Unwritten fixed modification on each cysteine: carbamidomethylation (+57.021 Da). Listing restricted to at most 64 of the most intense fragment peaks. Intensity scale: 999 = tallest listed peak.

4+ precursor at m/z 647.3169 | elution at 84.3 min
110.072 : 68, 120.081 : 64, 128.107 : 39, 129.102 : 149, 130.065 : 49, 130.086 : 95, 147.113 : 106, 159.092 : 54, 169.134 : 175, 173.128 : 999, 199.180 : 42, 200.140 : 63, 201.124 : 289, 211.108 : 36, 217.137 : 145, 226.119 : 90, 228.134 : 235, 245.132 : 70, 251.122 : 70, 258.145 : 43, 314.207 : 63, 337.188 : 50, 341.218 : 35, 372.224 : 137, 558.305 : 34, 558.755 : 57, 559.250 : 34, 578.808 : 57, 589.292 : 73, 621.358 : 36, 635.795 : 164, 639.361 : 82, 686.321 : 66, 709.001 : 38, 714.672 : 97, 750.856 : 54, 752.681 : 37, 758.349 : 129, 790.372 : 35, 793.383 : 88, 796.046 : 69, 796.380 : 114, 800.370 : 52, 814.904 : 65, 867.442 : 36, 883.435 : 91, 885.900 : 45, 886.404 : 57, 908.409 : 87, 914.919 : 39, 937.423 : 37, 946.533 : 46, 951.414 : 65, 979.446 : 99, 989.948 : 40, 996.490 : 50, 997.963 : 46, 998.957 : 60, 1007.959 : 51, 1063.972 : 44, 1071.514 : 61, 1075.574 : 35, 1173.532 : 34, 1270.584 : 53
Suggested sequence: SLLMFNDHKDNDEALREWPQK (99%)
Modified residues: none | Molecular formula: C113H172N32O36S | Error: +2.0 ppm | Matched intensity: 57% | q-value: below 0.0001 | Taxon: Helicobacter cinaedi | Order taken from the database: S1-L2, N6-D7, D10-D12, E13-E17, P19-Q20
Fragment matches:
110.072 : 68 (H immonium), 120.081 : 64 (F immonium), 128.107 : 39 (?), 129.102 : 149 (y1-H2O), 130.065 : 49 (?), 130.086 : 95 (y1-NH3), 147.113 : 106 (y1), 159.092 : 54 (W immonium), 169.134 : 175 (?), 173.128 : 999 (a2), 199.180 : 42 (?), 200.140 : 63 (?), 201.124 : 289 (b2), 211.108 : 36 (?), 217.137 : 145 (int. LM-CO), 226.119 : 90 (int. PQ), 228.134 : 235 (?), 245.132 : 70 (int. LM), 251.122 : 70 (?), 258.145 : 43 (y2-NH3), 314.207 : 63 (b3), 337.188 : 50 (?), 341.218 : 35 (?), 372.224 : 137 (y3), 558.305 : 34 (y4), 558.755 : 57 (?), 559.250 : 34 (?), 578.808 : 57 (y9++), 589.292 : 73 (y14+++), 621.358 : 36 (?), 635.795 : 164 (?), 639.361 : 82 (?), 686.321 : 66 (?), 709.001 : 38 (?), 714.672 : 97 (y17+++), 750.856 : 54 (y12++), 752.681 : 37 (?), 758.349 : 129 (y18+++), 790.372 : 35 (?), 793.383 : 88 (?), 796.046 : 69 (y19+++), 796.380 : 114 (y19+++ 13C), 800.370 : 52 (?), 814.904 : 65 (y13++), 867.442 : 36 (?), 883.435 : 91 (y14++), 885.900 : 45 (?), 886.404 : 57 (?), 908.409 : 87 (?), 914.919 : 39 (?), 937.423 : 37 (?), 946.533 : 46 (?), 951.414 : 65 (?), 979.446 : 99 (?), 989.948 : 40 (?), 996.490 : 50 (?), 997.963 : 46 (y16++), 998.957 : 60 (?), 1007.959 : 51 (?), 1063.972 : 44 (?), 1071.514 : 61 (?), 1075.574 : 35 (?), 1173.532 : 34 (?), 1270.584 : 53 (?)
Apparently also in the isolation window: RPAGGISPMEWDKVIGTK/3 at m/z 648.01, with b7 639.361, y8 946.533, b10 996.490, y9 1075.574

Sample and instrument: The origin of the sample is Helicobacter cinaedi CCUG 18818 = ATCC BAA-847. Sample conditions: strain: ATCC BAA-847. Digested with trypsin. MS instrument: Q Exactive HF.